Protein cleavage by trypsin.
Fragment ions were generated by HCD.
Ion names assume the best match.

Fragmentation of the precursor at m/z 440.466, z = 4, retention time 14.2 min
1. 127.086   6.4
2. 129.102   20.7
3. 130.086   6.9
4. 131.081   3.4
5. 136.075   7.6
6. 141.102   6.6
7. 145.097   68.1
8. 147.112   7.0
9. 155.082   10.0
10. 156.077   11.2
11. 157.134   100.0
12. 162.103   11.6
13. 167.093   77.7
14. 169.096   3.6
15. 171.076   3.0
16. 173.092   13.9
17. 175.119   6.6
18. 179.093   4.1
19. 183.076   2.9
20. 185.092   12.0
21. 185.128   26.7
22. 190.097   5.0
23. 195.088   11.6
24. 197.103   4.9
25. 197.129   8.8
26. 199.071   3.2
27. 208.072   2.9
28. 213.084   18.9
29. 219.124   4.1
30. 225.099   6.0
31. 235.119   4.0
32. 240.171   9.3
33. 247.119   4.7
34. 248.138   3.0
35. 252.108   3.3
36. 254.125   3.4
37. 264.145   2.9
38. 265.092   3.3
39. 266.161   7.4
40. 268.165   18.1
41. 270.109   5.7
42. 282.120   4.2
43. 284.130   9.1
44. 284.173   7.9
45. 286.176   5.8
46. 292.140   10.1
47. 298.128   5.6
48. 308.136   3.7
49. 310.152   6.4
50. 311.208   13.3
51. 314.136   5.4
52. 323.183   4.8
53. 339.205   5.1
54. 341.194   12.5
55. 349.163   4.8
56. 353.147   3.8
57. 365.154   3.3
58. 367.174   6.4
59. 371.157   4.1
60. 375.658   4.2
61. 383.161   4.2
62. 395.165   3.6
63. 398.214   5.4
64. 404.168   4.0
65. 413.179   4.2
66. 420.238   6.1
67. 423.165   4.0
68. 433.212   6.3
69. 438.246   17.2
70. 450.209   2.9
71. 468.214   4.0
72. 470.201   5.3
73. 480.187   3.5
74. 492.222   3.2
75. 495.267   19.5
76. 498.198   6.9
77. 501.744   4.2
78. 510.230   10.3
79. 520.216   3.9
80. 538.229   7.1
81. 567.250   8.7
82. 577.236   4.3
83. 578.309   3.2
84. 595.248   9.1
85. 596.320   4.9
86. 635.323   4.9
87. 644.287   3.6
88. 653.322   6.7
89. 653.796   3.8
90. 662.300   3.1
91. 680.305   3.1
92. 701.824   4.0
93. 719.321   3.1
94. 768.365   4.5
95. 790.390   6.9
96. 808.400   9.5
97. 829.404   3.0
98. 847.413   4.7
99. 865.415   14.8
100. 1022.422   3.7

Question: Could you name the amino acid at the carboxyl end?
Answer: The residue is lysine (K).

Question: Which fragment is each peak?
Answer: y_1 +K 147.112; y_2 +H 284.173; y_3 +N 398.214; y_4 +P 495.267; y_4^2 248.138; y_5 +T 596.320; y_7 +N(+0.98)G 768.365; y_8 +P 865.415; y_8^2 433.212; y_9^2 +H 501.744; y_13^2 701.824; y_13^3 468.214; b_2 +AL 185.128; b_3 +T 286.176; y_1-H2O 129.102; y_1-NH3 130.086; y_2-H2O 266.161; y_5-H2O 578.309; y_6-H2O 635.323; y_8-H2O 847.413; y_12-H2O^2 644.287; b_3-H2O 268.165; b_4-H2O 339.205; a_2 157.134; int. PN(+0.98)G 270.109; int. PDT 314.136; int. PNH 349.163; int. PN(+0.98)GT 371.157; int. TPNH 450.209; int. PDTSH 538.229

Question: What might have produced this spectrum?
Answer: ALTAPDTSHPN(+0.98)GTPNHK [0.98]

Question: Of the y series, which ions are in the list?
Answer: y1, y2, y3, y4, y5, y7, y8, y9 and y13.

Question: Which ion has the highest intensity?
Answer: What appears at m/z 157.134 is a_2, namely the first 2 residues (AL), charge 1+, minus CO.